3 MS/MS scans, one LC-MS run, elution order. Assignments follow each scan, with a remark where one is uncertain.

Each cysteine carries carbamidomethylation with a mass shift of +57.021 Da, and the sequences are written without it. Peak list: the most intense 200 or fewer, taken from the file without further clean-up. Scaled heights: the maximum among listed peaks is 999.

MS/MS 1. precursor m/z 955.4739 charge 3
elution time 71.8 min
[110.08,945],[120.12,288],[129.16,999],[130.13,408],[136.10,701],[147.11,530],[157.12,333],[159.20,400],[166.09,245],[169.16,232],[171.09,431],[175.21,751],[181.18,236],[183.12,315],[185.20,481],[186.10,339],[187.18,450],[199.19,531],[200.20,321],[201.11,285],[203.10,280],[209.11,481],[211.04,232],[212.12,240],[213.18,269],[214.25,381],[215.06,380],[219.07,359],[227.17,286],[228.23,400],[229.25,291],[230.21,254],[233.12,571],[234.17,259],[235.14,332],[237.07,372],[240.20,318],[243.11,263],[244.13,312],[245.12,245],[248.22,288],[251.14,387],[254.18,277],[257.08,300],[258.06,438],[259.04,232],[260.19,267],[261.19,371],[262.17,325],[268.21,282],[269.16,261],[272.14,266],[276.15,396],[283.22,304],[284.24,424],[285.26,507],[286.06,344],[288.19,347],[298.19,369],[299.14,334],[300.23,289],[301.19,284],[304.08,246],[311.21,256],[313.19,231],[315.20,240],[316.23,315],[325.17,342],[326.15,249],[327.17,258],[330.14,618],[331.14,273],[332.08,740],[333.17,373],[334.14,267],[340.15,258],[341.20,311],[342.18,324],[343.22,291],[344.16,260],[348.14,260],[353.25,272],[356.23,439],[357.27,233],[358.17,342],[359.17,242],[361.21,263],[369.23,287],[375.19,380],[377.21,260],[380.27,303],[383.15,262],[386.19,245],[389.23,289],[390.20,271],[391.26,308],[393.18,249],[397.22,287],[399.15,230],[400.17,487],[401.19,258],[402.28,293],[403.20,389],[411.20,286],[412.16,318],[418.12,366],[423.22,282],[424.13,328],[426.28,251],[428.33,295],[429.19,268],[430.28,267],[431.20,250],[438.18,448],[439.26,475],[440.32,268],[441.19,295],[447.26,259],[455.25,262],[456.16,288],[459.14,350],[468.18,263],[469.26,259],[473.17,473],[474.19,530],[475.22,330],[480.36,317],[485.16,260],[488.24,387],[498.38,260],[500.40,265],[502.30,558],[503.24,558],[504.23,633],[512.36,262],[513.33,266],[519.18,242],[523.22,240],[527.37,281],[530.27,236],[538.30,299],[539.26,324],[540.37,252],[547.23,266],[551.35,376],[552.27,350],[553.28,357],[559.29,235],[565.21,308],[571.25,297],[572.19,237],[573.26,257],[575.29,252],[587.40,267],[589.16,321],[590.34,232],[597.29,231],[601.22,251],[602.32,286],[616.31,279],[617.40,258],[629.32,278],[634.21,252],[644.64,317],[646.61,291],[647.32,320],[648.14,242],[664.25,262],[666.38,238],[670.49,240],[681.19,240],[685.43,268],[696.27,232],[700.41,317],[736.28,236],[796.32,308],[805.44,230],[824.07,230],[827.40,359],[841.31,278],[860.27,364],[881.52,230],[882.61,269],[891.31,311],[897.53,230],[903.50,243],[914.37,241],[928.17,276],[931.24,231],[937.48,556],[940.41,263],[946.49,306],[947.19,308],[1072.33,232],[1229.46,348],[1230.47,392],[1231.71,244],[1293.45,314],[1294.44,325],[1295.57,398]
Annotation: -
Suggested sequence: not identified

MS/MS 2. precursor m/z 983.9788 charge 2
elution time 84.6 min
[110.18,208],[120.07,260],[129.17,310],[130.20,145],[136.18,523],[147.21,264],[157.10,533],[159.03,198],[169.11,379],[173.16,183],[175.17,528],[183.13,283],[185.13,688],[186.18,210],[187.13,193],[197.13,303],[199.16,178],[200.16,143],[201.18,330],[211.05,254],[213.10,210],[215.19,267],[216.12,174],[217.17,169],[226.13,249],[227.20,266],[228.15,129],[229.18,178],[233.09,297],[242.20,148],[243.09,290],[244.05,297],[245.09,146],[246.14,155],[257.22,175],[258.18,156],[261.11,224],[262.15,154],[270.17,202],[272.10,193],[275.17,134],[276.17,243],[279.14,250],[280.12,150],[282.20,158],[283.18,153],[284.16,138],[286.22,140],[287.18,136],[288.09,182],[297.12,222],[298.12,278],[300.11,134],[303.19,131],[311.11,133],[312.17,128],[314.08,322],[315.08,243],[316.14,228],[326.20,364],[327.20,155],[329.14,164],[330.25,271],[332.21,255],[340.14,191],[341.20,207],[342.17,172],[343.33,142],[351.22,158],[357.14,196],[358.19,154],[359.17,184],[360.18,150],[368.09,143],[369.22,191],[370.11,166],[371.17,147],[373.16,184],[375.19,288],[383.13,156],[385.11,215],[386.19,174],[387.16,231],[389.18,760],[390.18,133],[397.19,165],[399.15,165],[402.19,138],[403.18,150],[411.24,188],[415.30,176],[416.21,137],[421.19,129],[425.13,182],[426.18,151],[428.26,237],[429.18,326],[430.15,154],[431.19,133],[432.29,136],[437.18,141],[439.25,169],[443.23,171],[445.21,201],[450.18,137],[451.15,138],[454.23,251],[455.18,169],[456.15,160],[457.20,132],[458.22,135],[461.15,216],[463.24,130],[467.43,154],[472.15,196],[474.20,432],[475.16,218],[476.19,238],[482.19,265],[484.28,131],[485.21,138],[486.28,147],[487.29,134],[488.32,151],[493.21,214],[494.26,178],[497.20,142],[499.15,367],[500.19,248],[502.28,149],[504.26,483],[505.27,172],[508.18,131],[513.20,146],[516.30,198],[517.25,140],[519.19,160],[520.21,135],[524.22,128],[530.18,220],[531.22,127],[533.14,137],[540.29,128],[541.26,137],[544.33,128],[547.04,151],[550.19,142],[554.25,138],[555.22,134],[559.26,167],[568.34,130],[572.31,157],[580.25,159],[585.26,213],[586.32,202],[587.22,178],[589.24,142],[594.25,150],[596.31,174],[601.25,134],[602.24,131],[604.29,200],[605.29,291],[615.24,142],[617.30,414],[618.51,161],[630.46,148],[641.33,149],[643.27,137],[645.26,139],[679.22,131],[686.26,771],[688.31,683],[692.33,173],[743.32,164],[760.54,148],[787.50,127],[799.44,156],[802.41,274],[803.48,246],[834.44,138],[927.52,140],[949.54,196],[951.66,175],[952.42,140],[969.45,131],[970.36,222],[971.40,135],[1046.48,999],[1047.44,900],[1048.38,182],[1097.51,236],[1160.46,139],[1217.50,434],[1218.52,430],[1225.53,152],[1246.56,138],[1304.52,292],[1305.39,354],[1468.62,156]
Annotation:
m/z 175.17: y1
m/z 276.17: y2
m/z 389.18: y3
m/z 504.26: y4
m/z 617.30: y5
m/z 688.31: y6
m/z 802.41: y7
m/z 1046.48: y9
m/z 1218.52: y11
m/z 1305.39: y12
m/z 1468.62: y13
m/z 185.13: b2
m/z 314.08: b3
m/z 499.15: b5
m/z 482.19: b5-NH3
m/z 157.10: a2
m/z 120.07: F immonium
m/z 136.18: Y immonium
m/z 390.18: y3 13C
m/z 505.27: y4 13C
Suggested sequence: ALENAYSGN(+0.98)PFNALDLTR (low); ALEN(+0.98)AYSGNPFNALDLTR (very low); ALENAYSGNPFN(+0.98)ALDLTR (very low)
These differ only in where the modification sits.

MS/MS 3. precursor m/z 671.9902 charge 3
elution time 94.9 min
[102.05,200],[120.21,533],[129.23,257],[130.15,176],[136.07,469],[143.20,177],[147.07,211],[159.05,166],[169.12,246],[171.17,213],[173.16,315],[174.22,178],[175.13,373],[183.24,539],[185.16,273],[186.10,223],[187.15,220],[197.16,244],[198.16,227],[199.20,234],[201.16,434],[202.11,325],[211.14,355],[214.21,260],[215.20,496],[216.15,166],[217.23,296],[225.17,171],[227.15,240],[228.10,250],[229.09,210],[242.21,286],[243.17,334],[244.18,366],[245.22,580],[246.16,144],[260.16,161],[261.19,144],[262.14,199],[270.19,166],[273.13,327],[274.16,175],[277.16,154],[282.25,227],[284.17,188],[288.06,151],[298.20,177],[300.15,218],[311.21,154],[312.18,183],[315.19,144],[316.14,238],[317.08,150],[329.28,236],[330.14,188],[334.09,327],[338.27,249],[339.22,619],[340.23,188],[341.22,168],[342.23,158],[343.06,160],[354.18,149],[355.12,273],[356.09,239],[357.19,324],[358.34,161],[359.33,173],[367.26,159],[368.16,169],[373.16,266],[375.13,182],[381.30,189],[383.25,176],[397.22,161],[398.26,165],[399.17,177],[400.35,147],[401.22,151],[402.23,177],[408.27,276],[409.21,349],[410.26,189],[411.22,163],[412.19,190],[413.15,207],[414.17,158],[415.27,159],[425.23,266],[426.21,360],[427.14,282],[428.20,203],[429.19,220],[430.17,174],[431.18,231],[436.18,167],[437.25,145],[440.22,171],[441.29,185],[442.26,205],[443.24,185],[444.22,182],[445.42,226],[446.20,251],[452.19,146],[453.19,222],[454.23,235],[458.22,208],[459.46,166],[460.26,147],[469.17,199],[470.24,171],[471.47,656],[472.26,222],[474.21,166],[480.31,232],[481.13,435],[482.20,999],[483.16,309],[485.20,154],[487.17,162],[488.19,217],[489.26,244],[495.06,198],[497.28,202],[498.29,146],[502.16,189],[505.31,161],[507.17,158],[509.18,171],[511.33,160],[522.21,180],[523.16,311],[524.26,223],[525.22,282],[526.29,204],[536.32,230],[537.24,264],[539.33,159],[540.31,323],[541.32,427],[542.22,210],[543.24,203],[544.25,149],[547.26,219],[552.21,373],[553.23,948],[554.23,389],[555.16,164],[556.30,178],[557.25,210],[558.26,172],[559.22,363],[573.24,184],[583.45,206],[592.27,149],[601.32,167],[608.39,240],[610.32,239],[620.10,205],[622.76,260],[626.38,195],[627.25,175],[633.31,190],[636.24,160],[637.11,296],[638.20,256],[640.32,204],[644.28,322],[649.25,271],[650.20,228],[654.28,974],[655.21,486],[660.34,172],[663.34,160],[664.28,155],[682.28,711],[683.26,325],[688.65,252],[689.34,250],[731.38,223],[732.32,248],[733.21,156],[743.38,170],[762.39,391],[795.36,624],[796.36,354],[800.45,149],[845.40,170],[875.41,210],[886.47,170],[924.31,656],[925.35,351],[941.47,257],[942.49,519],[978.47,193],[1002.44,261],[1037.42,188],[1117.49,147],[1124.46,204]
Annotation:
m/z 175.13: y1
m/z 262.14: y2
m/z 425.23: y3
m/z 482.20: y4
m/z 553.23: y5
m/z 682.28: y6
m/z 795.36: y7
m/z 924.31: y8
m/z 1037.42: y9
m/z 1124.46: y10
m/z 334.09: b2
m/z 481.13: b3
m/z 552.21: b4
m/z 649.25: b5
m/z 762.39: b6
m/z 453.19: a3
m/z 120.21: F immonium
m/z 136.07: Y immonium
m/z 483.16: y4 13C
m/z 554.23: y5 13C
m/z 683.26: y6 13C
m/z 796.36: y7 13C
m/z 925.35: y8 13C
Suggested sequence: W(+31.99)DFAPLQSLELEAGYSR (fairly high)

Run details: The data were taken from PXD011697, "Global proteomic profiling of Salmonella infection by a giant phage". Sampled organism(s): Salmonella phage SPN3US. Conditions of this sample: material: cells; medium: M9CA medium with glucose. The sample was digested using trypsin. Analysis was carried out on Orbitrap Fusion Lumos. Low-resolution MS/MS; allow 0.5 m/z on fragment masses.